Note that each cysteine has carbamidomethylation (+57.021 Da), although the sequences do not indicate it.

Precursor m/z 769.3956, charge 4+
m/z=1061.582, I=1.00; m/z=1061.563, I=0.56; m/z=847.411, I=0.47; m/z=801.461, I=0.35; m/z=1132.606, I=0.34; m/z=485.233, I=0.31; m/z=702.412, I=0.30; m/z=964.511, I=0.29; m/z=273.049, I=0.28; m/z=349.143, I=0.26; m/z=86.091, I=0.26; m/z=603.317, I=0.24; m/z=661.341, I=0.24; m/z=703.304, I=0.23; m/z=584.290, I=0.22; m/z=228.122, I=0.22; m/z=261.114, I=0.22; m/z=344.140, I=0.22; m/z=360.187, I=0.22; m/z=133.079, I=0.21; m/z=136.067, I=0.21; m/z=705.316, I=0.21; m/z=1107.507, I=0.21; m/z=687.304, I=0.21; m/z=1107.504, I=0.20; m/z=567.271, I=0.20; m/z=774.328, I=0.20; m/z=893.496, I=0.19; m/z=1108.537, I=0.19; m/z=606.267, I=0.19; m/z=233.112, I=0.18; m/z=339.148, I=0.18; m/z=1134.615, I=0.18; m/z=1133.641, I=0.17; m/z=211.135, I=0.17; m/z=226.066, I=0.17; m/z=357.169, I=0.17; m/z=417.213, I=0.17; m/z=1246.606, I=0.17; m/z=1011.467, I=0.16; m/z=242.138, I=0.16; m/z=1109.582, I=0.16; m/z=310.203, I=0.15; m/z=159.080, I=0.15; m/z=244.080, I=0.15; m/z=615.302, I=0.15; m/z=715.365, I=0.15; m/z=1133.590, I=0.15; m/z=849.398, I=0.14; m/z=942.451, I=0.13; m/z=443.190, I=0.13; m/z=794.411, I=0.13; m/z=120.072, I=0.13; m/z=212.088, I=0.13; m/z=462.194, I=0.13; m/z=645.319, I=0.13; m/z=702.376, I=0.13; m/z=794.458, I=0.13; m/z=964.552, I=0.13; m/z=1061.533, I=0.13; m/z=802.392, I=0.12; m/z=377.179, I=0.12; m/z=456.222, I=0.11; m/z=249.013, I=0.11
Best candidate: GALNEVPIVYNQTSTQNIAPYVVDEVLK
Probability: 90%
Calculated monoisotopic mass: 3073.5972 Da
Precursor error: -14.3 ppm
Explained intensity: 25%
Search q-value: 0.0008
Order taken from the database: G1-E5, P7-V9, Y10-I18, V23-K28
Identified fragments: int(PYV) 360.19, int(VYN) 377.18, b5 485.23, b6-NH3 567.27, b6 584.29, y6 702.41, y7 801.46, b9 893.50, y8 964.55, y9 1061.58, y10 1132.61

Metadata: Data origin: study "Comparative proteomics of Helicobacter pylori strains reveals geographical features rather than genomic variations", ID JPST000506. Experimental condition: organism: Helicobacter pylori. The proteins were cleaved with trypsin.